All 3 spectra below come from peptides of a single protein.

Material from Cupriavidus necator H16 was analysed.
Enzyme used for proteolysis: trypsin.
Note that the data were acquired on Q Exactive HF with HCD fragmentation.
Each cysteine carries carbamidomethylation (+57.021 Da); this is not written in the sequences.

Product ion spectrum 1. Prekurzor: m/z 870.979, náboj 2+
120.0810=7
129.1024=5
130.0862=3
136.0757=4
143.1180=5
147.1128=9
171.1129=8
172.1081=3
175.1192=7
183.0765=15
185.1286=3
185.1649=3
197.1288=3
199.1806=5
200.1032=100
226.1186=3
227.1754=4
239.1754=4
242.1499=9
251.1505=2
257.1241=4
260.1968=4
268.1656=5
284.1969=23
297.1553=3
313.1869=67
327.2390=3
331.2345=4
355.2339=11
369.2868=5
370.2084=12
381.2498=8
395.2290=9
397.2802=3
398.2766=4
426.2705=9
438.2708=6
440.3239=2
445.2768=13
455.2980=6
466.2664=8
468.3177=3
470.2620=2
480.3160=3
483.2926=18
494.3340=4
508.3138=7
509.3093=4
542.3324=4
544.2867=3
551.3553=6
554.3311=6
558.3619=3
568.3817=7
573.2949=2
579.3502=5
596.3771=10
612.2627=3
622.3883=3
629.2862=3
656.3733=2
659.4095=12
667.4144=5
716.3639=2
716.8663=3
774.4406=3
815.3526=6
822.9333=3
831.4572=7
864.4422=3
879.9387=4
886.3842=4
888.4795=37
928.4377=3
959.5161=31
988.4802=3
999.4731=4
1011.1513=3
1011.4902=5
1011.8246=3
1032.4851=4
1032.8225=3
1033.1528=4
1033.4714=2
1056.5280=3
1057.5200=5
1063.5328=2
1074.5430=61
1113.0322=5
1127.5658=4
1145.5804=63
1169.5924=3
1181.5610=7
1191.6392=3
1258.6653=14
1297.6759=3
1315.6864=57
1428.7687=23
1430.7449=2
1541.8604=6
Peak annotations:
- y1-H2O, 129.1024
- y1-NH3, 130.0862
- internal LG-CO, 143.1180
- y1, 147.1128
- internal LG, 171.1129
- a2, 172.1081
- b2-NH3, 183.0765
- internal LA, 185.1286
- internal IL-CO, 199.1806
- b2, 200.1032
- internal IL, 227.1754
- internal QI, 242.1499
- y2, 260.1968
- internal ILG, 284.1969
- b3, 313.1869
- y3, 331.2345
- internal QIL, 355.2339
- internal ILGL, 397.2802
- a4, 398.2766
- b4, 426.2705
- y4, 445.2768
- a5, 455.2980
- b5-NH3, 466.2664
- b5, 483.2926
- y5, 558.3619
- a6, 568.3817
- y12(2+), 573.2949
- b6-NH3, 579.3502
- b6, 596.3771
- y6, 659.4095
- b7, 667.4144
- y7, 774.4406
- y8, 831.4572
- y9, 888.4795
- y10, 959.5161
- y11-H2O, 1056.5280
- y11-NH3, 1057.5200
- y11, 1074.5430
- y12-H2O, 1127.5658
- y12, 1145.5804
- y13, 1258.6653
- y14-H2O, 1297.6759
- y14, 1315.6864
- y15, 1428.7687
- y16, 1541.8604
Peptide matches:
- AQILGLAN(+0.98)AGGDTINAIK: 99%

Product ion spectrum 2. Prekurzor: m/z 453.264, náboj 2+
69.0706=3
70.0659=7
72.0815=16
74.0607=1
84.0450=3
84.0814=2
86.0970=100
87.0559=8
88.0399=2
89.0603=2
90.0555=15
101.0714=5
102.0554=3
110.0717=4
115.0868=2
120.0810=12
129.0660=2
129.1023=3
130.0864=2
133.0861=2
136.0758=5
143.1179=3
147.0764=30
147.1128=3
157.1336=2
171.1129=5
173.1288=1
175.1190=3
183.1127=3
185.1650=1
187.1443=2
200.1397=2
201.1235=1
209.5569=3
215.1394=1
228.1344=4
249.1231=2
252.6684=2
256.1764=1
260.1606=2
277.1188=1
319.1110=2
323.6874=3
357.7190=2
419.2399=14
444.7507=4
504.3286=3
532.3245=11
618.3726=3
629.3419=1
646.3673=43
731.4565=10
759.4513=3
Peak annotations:
- V immonium, 72.0815
- L/I immonium, 86.0970
- N immonium, 87.0559
- y1, 90.0555
- y2-H2O, 129.0660
- Y immonium, 136.0758
- internal IG-CO, 143.1179
- y2, 147.0764
- internal IG, 171.1129
- internal IN-CO, 200.1397
- internal IN, 228.1344
- b2, 256.1764
- y3, 260.1606
- b5(2+), 323.6874
- b3, 419.2399
- prec-NH3(2+), 444.7507
- a4, 504.3286
- b4, 532.3245
- a5, 618.3726
- b5-NH3, 629.3419
- b5, 646.3673
- a6, 731.4565
- b6, 759.4513
Peptide matches:
- RVYINIGA: 99%

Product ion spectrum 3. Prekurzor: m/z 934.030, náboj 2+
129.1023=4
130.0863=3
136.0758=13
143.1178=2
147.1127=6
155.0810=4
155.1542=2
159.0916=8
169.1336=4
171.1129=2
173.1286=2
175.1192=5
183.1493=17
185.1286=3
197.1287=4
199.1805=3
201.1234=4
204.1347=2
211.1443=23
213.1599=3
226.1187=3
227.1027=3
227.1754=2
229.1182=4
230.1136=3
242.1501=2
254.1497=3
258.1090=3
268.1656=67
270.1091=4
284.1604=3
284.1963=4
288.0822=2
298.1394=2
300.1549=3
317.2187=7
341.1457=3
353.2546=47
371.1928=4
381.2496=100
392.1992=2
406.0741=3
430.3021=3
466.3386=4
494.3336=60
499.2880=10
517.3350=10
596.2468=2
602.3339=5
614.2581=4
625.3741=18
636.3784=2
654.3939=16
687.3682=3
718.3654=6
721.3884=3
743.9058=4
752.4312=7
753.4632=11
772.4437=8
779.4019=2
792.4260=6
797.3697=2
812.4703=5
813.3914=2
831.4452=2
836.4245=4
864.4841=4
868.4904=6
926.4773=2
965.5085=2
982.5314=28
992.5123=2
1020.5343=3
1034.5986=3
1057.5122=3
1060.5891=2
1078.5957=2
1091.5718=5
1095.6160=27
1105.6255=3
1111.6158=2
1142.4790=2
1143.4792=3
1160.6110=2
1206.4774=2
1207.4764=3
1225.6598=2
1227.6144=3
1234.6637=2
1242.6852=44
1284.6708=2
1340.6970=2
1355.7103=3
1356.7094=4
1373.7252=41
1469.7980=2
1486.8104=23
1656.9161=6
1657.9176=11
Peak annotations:
- y1-H2O, 129.1023
- y1-NH3, 130.0863
- internal GL-CO, 143.1178
- y1, 147.1127
- internal GL, 171.1129
- internal SL-CO, 173.1286
- a2, 183.1493
- internal LL-CO, 199.1805
- internal SL, 201.1234
- b2, 211.1443
- internal LL, 227.1754
- internal AGL, 242.1501
- b3, 268.1656
- internal GLL, 284.1963
- y3, 317.2187
- a4, 353.2546
- b4, 381.2496
- internal LMF, 392.1992
- y4, 430.3021
- a5, 466.3386
- b5, 494.3336
- y5, 517.3350
- b6, 625.3741
- y6-H2O, 636.3784
- y6, 654.3939
- y12(2+), 687.3682
- y13(2+), 743.9058
- y7, 753.4632
- b7, 772.4437
- y16(2+), 864.4841
- y8, 868.4904
- y9-NH3, 965.5085
- y9, 982.5314
- y10-NH3, 1078.5957
- y10, 1095.6160
- y11-NH3, 1225.6598
- y11, 1242.6852
- y12-H2O, 1355.7103
- y12-NH3, 1356.7094
- y12, 1373.7252
- y13, 1486.8104
- y15, 1656.9161
- y15 isotope, 1657.9176
Peptide matches:
- (+26.02)-IAGLLMFINDVHSLGLK: 90%

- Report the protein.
  ABC transporter substrate-binding protein (H16_A3660, Q0K5K4).

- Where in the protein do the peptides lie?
  RVYINIGA (122-129), AQILGLANAGGDTINAIK (222-239), IAGLLMFINDVHSLGLK (252-268).

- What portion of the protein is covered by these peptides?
  43/402 residues (11%).